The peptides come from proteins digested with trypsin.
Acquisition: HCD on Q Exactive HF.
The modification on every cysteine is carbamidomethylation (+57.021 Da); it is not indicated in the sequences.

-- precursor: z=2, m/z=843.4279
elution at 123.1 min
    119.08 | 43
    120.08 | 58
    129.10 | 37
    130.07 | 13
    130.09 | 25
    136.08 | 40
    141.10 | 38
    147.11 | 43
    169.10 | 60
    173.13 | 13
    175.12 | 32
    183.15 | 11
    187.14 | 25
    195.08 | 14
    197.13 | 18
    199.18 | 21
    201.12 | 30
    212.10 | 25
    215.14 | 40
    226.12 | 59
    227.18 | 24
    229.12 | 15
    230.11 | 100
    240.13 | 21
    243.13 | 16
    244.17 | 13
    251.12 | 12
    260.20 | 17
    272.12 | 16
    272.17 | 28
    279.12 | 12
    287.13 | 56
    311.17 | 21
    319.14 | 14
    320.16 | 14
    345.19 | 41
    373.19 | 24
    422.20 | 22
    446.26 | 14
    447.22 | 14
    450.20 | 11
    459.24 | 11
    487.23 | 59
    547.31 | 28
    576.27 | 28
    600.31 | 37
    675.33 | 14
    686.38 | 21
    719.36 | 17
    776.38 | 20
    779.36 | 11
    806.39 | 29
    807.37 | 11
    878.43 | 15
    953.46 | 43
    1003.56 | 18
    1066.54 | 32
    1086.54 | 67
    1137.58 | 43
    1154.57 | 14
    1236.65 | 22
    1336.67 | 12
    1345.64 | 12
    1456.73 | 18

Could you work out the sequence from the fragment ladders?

For precursor m/z 843.4279 and charge 2+: neutral mass 1684.841 Da.

From the C-terminus, the y series, with water plus one proton (19.018) as its origin:
y1 147.11: +128.09 = K
y2 260.20: +113.09 = L/I
y 446.26: +186.06 = possibly W, or A + D, or E + G
y 547.31: +101.05 = T
y 719.36: +172.05 = possibly D + G
y 806.39: +87.03 = S
y 953.46: +147.07 = F
y 1066.54: +113.08 = L/I
y 1137.58: +71.04 = A
y 1236.65: +99.07 = V
y 1456.73: +220.08 = possibly G + Y
From the final y ion to the whole peptide (MH+): 229.12 = possibly Q + T

The b-ion series, read from the N-terminus, with a start of 1.007 (one proton):
b2 230.11: +229.10 = possibly Q + T
b3 287.13: +57.02 = G
b4 450.20: +163.07 = Y

Result: [229.10]GYVALFS[172.05]T[186.06]LK, incomplete where a mass is shown. L stands for leucine or isoleucine, which have the same mass.

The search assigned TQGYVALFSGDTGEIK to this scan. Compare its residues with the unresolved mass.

Gap 229.10 -> TQ (229.106)
Gap 172.05 -> GD (172.048)
Gap 186.06 -> GE (186.064)
The peptide's calculated mass is 1684.831 Da.

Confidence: 0.99
Annotation:
mz,ion
147.11,y1
260.20,y2
446.26,y4
547.31,y5
719.36,y7
806.39,y8
953.46,y9
1066.54,y10
1137.58,y11
1236.65,y12
1456.73,y14
230.11,b2
287.13,b3
450.20,b4
129.10,y1-H2O
130.09,y1-NH3
212.10,b2-H2O
422.20,a4
320.16,int. GYV
120.08,immonium F
136.08,immonium Y